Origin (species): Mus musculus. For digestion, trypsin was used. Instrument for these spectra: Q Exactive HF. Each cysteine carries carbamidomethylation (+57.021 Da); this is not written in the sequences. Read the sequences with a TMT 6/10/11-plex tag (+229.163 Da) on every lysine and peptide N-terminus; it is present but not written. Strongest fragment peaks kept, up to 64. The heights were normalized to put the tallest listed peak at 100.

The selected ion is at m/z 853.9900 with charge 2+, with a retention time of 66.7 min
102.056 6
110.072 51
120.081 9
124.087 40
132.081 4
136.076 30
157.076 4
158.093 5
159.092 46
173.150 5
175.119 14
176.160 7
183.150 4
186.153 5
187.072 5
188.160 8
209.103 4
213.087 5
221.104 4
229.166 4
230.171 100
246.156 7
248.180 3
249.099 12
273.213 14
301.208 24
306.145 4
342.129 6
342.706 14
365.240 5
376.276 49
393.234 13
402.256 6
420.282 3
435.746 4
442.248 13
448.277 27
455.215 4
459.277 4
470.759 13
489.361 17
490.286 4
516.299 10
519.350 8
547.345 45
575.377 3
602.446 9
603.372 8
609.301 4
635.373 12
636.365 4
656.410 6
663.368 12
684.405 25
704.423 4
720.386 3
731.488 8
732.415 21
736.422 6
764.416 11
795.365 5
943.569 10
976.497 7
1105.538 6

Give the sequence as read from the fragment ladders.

Charge 2+ and m/z 853.9900 put the neutral mass of the precursor at 1705.965 Da.

In the y series, reading runs from the C-terminus and begins at water plus a proton (19.018):
y1 376.276: +357.258 = K(+229.16)
y2 489.361: +113.085 = L/I
y3 602.446: +113.085 = L/I
y4 731.488: +129.042 = E
y6 943.569: +212.081 = maybe D + P; order not shown
Final y -> MH+: 763.40 = an open gap

The b ladder begins at 1.007 (a proton) and is read from the N-terminus:
b1 301.208: +300.201 = A with the terminal +229.16
b2 402.256: +101.048 = T
b3 459.277: +57.021 = G
b4 516.299: +57.022 = G
b5 663.368: +147.069 = F
b6 764.416: +101.048 = T
b8 976.497: +212.081 = maybe D + P; order not shown
b9 1105.538: +129.041 = E
From the last b ion up to MH+ less water: 583.42 = an open gap

Sequence with mass gaps: ATGGFT<gap 212.081>ELLK. I and L are not distinguished.

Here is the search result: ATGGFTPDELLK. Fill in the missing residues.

212.081: PD, 212.080 by calculation
Calculated mass 1705.966 Da; observed 1705.965 Da.

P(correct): 99%
Explained peaks:
  102.06 imm. E
  120.08 imm. F
  230.17 cleaved tag
  273.21 a1
  301.21 b1
  306.15 GFT internal
  342.13 PDE internal
  376.28 y1
  402.26 b2
  455.22 PDEL internal
  459.28 b3
  489.36 y2
  516.30 b4
  602.45 y3
  635.37 a5
  663.37 b5
  731.49 y4
  736.42 a6
  764.42 b6
  943.57 y6
  976.50 b8
  1105.54 b9